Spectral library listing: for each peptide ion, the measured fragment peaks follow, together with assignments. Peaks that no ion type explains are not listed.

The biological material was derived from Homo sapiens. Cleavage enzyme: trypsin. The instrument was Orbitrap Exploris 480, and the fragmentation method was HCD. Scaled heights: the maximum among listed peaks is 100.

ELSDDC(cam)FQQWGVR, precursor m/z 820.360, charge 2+
<pre>
120.080,6.4 <imm(F)>
133.043,6.3 <imm(C(cam))>
175.118,46.8 <y1>
203.066,8.5 <internal SD>
215.138,98.8 <a2>
225.122,17.4 <b2-18>
243.133,29.2 <b2>
274.186,10.1 <y2>
276.064,7.2 <internal DC(cam)>
300.082,8.0 <internal SDD-18>
312.154,18.0 <b3-18>
318.091,22.5 <internal SDD>
331.208,93.9 <y3>
391.088,5.3 <internal DDC(cam)>
427.182,10.8 <b4-18>
436.162,6.4 <internal C(cam)FQ>
478.123,7.9 <internal SDDC(cam)>
517.287,94.0 <y4>
540.755,9.0 <y8(2+)>
542.206,22.8 <b5-18>
589.755,4.6 <y9-17(2+)>
628.321,10.1 <y5-17>
645.344,74.2 <y5>
699.294,4.6 <y11(2+)>
702.240,13.1 <b6-18>
756.371,21.7 <y6-17>
773.402,96.3 <y6>
920.471,75.6 <y7>
995.376,6.6 <b8>
1063.471,5.6 <y8-17>
1080.502,53.5 <y8>
1178.507,7.2 <y9-17>
1195.530,48.8 <y9>
1310.555,41.1 <y10>
1380.565,8.7 <y11-17>
1397.592,100.0 <y11>
</pre>
Match confidence: secure, 99%